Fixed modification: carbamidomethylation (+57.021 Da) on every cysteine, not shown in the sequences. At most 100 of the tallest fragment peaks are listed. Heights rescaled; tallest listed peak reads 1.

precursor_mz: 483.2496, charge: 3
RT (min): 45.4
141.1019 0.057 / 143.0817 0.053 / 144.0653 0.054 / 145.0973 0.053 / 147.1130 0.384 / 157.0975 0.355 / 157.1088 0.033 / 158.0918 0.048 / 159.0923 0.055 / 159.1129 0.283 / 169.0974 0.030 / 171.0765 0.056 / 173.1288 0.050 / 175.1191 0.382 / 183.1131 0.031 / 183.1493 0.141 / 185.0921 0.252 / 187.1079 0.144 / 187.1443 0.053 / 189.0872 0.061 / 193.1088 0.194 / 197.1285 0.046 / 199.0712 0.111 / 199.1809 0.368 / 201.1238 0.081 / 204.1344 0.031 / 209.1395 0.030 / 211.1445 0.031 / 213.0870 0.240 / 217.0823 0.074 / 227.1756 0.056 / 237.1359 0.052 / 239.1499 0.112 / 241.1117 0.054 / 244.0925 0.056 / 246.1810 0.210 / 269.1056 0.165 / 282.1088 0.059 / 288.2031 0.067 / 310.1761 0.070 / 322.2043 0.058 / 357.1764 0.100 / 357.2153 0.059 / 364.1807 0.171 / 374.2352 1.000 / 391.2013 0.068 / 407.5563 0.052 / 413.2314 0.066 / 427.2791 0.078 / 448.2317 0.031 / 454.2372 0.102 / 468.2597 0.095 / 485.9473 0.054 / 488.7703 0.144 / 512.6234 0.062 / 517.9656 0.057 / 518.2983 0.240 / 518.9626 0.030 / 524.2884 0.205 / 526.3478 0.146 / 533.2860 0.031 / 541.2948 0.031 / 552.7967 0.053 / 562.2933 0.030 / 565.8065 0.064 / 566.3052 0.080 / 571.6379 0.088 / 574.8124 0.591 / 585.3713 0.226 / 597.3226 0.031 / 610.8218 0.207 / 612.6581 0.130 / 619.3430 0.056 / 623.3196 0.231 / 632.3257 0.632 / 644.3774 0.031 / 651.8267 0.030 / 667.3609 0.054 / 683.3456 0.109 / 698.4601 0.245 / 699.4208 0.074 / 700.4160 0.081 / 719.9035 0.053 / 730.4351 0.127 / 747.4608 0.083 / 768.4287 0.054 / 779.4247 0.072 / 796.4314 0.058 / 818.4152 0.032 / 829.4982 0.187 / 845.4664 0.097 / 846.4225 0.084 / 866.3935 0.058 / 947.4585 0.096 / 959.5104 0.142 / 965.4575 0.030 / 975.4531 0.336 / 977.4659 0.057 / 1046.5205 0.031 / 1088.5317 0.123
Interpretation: SPDTANDGFVRLR [99%]
Calculated monoisotopic mass: 1446.7215 Da
Precursor mass error: +3.7 ppm
Share of listed intensity explained: 40%
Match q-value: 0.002
Neutral mass: 1446.727 Da
Specificity: one end was not made by the enzyme
Peaks accounted for: y1 +R at 175.12, y2 +L at 288.20, y6 at 747.46, y6 2+ at 374.24, y8 2+ +ND at 488.77, y9 2+ +A at 524.29, y10 2+ +T at 574.81, y11 2+ +D at 632.33, y12 3+ +P at 454.24, b2 +SP at 185.09, y1-H2O at 157.11, y1-NH3 at 158.09, y3-NH3 at 427.28, y4-NH3 at 526.35, y6-NH3 at 730.44, y7-NH3 at 845.47, y8-NH3 at 959.51, y10-H2O 2+ at 565.81, y11-H2O 2+ at 623.32, b3-H2O at 282.11, a2 at 157.10, y10-H2O 2+ M+1 at 566.31

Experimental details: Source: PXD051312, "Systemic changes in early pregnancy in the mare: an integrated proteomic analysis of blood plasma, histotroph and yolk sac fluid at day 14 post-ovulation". Sample organism: Equus caballus. Protease: trypsin. The fragmentation method was HCD.